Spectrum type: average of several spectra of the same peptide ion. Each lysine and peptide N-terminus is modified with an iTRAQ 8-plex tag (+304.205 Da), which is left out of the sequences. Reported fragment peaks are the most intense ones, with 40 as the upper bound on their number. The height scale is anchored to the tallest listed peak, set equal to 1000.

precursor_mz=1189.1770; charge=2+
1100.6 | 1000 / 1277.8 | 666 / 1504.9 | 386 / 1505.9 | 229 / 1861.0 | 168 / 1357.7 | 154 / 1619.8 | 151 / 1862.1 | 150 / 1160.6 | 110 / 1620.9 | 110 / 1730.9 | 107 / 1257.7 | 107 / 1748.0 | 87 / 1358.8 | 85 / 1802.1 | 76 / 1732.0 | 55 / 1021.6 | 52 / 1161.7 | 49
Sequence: VILQDFTGVPVLVDLASMR (fairly high)
Modifications: only the fixed ones
Backbone bonds with an ion: 6 of 18
Source protein: Aconitate hydratase 2, mitochondrial (ACO2, Q94A28)
Protein's organism: Arabidopsis thaliana
Assigned peaks:
1100.6 | 1000 "y10" / 1277.8 | 666 "b9" / 1504.9 | 386 "y14" / 1505.9 | 229 "y14 isotope" / 1861.0 | 168 "y17" / 1357.7 | 154 "y13" / 1619.8 | 151 "y15" / 1862.1 | 150 "y17 isotope" / 1160.6 | 110 "b8-H2O" / 1620.9 | 110 "y15 isotope" / 1730.9 | 107 "y16-NH3" / 1257.7 | 107 "n/a" / 1748.0 | 87 "y16" / 1358.8 | 85 "y13 isotope" / 1802.1 | 76 "n/a" / 1732.0 | 55 "y16-NH3 isotope" / 1021.6 | 52 "n/a" / 1161.7 | 49 "n/a"

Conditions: Sample: Arabidopsis thaliana. Acquired with CID fragmentation. Expect fragment mass errors of up to 0.5 m/z.